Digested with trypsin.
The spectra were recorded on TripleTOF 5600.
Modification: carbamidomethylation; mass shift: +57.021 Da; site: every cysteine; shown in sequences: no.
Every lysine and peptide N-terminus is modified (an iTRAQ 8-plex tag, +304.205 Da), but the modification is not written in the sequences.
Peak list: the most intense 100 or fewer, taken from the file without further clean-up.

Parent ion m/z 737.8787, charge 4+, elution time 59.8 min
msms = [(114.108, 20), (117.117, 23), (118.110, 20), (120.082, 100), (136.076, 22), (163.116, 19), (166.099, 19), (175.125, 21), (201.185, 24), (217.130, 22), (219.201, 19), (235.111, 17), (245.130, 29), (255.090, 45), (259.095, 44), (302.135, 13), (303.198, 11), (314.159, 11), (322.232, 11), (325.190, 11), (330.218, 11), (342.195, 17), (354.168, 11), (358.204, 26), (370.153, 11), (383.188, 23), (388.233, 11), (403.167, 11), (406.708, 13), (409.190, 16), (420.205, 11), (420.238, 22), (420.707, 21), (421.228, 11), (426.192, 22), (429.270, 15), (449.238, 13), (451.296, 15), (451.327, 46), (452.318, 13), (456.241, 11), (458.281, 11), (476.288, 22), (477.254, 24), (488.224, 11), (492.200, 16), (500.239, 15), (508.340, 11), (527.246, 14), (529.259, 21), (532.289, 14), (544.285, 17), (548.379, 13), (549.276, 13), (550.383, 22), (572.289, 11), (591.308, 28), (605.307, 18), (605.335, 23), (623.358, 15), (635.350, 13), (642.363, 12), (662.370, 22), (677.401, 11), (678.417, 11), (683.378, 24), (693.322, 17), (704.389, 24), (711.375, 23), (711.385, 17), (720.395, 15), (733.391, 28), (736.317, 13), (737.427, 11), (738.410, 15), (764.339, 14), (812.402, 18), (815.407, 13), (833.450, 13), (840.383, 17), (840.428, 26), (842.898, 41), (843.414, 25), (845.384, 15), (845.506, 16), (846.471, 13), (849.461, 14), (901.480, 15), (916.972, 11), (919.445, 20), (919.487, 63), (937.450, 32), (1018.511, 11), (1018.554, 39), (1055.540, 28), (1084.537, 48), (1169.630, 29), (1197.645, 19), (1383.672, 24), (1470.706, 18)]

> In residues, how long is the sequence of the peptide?
24 amino acid residues.

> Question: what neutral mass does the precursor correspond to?
2947.486 Da, i.e. (m/z − 1.00728) × 4.

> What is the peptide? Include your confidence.
DGPHEPFIADSVDFVVSQVETLSR [very high, 99%]

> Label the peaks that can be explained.
tag reporter	114.108
tag reporter	117.117
tag reporter	118.110
int. DSV	302.135
y3-NH3	358.204
b1	420.238
b5++	420.707
y4-H2O	458.281
y4	476.288
b2	477.254
y5	605.335
a4	683.378
y6	704.389
b4	711.375
precursor-H2O++++	733.391
y7-NH3	815.407
b5	840.428
b13++	842.898
y8-H2O	901.480
b6-H2O	919.445
y8	919.487
b6	937.450
y9	1018.554
b7	1084.537
b10	1383.672
b11	1470.706

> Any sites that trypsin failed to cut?
No missed cleavages.

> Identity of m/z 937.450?
The peak at m/z 937.450 is b6: the first 6 residues (DGPHEP), charge 1+.

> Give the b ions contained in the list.
b1, b2, b4, b5, b6, b7, b10, b11 and b13.

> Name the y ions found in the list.
y4, y5, y6, y8 and y9.